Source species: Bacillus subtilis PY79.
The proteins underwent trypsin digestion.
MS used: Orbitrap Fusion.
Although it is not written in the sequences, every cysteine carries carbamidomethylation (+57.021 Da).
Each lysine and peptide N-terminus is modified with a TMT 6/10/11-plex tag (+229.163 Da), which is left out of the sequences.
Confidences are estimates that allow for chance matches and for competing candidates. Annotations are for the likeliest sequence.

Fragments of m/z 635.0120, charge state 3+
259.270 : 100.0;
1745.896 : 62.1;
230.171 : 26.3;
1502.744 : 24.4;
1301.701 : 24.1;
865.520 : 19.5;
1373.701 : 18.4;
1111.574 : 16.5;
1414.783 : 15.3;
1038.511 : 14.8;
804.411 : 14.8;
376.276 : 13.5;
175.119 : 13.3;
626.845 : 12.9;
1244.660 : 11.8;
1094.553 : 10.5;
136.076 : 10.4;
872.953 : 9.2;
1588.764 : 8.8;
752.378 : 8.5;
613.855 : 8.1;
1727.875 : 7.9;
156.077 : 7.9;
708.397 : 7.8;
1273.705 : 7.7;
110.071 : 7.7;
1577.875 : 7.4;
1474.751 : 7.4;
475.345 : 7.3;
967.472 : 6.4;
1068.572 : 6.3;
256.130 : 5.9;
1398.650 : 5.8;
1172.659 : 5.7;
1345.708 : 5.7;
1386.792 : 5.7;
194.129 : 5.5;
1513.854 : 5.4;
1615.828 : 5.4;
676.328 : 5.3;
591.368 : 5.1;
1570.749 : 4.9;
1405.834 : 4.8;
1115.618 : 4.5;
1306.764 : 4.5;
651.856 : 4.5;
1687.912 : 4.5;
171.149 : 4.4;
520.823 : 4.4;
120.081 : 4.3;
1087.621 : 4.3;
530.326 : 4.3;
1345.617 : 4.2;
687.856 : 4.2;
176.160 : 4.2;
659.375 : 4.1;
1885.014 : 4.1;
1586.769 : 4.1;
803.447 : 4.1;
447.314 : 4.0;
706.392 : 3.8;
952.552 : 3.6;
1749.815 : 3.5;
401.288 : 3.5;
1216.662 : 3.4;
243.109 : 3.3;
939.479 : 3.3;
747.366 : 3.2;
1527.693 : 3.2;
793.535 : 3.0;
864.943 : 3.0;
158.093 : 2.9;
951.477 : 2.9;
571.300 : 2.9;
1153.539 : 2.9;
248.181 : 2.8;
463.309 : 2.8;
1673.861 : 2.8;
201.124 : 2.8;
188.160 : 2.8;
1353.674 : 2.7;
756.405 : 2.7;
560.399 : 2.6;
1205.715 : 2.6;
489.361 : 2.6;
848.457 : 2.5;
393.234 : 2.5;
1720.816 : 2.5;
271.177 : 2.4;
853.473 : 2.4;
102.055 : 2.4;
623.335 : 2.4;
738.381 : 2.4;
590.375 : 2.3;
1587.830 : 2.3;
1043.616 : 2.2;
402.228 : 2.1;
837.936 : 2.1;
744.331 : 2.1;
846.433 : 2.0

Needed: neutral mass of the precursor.
1902.014 Da, where the mass equals 3 times (m/z − 1.00728).

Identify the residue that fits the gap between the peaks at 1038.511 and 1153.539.
The interval measures 115.028 and matches aspartate (D), residue mass 115.027.

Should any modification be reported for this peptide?
None.

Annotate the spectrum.
y1 +R = 175.12, y3 +IL = 401.29, y4 +E = 530.33, y5 +E = 659.38, y7 +YE = 951.48, y8 +S = 1038.51, y9 +D = 1153.54, b1 +Y = 393.23, b3 +KD = 865.52, b4 +S = 952.55, b5 +Y = 1115.62, b6 +E = 1244.66, b7 +E = 1373.70, b8 +E = 1502.74, b9 +I = 1615.83, y1-NH3 = 158.09, y2-NH3 = 271.18, a5 = 1087.62, a6 = 1216.66, a7 = 1345.71, a8 = 1474.75, a9 = 1587.83, E immonium = 102.06, Y immonium = 136.08, whole tag = 230.17

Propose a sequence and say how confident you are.
YKDSYEEEILR
Chance of being right: 99%

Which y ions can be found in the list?
y1, y3, y4, y5, y7, y8 and y9.